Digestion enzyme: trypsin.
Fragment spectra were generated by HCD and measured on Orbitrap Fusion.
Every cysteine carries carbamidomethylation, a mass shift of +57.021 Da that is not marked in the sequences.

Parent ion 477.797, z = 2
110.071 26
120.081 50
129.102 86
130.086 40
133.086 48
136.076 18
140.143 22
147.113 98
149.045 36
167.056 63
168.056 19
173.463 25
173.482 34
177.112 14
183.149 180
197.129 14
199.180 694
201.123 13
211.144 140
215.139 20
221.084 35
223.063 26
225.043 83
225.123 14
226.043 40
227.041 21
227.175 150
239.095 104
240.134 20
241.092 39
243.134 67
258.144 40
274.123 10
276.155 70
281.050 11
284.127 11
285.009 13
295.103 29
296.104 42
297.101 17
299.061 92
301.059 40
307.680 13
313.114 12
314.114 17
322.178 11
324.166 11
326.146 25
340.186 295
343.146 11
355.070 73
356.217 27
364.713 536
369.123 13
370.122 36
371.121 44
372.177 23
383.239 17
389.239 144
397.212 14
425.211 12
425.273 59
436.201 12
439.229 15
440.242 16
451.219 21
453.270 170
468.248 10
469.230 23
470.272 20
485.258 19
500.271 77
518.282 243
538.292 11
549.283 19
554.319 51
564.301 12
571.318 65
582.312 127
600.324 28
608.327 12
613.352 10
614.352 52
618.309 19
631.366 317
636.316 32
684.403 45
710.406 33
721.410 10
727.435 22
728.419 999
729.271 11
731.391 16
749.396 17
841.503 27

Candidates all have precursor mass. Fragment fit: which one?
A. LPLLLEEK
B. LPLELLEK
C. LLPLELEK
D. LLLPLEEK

Candidate C.

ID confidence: 0.99
Interpreted peaks:
129.102 → y1-H2O
130.086 → y1-NH3
147.113 → y1
183.149 → internal LP-CO
199.180 → a2
211.144 → internal LP
215.139 → internal LE-CO
225.123 → internal LE-H2O
227.175 → b2
243.134 → internal LE
258.144 → y2-H2O
276.155 → y2
322.178 → internal PLE-H2O
340.186 → internal PLE
356.217 → internal LEL
364.713 → y6++
372.177 → internal ELE
389.239 → y3
453.270 → internal LPLE
485.258 → internal LELE
500.271 → y4-H2O
518.282 → y4
582.312 → internal PLELE
613.352 → y5-H2O
631.366 → y5
710.406 → y6-H2O
728.419 → y6
841.503 → y7